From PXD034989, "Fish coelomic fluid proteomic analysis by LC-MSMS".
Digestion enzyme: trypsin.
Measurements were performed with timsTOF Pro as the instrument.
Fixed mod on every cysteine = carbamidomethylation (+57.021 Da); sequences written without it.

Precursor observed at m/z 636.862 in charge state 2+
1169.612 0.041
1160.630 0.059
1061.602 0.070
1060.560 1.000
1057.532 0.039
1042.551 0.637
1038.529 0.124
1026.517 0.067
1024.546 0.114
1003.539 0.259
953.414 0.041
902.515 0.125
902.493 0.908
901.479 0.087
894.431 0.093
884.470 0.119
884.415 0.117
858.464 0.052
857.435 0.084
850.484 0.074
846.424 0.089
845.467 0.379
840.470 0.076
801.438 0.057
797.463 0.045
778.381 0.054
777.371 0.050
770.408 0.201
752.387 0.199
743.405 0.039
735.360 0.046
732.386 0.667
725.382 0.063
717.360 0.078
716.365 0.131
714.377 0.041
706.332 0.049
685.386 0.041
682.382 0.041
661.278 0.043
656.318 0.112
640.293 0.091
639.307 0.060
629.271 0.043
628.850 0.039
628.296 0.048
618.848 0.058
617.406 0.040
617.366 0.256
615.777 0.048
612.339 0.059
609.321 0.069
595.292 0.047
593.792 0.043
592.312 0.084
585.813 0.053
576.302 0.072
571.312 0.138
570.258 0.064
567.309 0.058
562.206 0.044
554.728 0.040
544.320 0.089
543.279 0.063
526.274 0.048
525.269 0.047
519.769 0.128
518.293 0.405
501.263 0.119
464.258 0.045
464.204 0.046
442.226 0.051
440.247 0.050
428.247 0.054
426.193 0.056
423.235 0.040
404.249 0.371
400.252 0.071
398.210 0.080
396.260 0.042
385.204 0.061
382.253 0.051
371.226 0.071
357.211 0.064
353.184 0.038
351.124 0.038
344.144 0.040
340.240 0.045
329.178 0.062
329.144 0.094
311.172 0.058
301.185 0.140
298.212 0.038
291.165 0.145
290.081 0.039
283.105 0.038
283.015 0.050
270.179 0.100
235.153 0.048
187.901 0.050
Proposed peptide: LVGTGIDVNLSGK (99%)
Formula: C55H97N15O19; Monoisotopic mass: 1271.7085 Da; Share of listed intensity explained: 54%; Observed mass: 1271.709 Da; Order taken from the database: L1-V2, S11-K13
Interpreted peaks: 270.18 -> b3 | 291.17 -> y3 | 329.14 -> int. DVN | 329.18 -> int. GTGI | 371.23 -> b4 | 385.20 -> int. GIDV | 400.25 -> a5 | 404.25 -> y4 | 423.24 -> y8 2+ | 428.25 -> b5 | 442.23 -> int. IDVN | 501.26 -> y5-NH3 | 518.29 -> y5 | 571.31 -> y12-H2O 2+ | 617.37 -> y6 | 714.38 -> y7-H2O | 732.39 -> y7 | 845.47 -> y8 | 884.47 -> y9-H2O | 902.49 -> y9 | 1003.54 -> y10 | 1042.55 -> y11-H2O | 1060.56 -> y11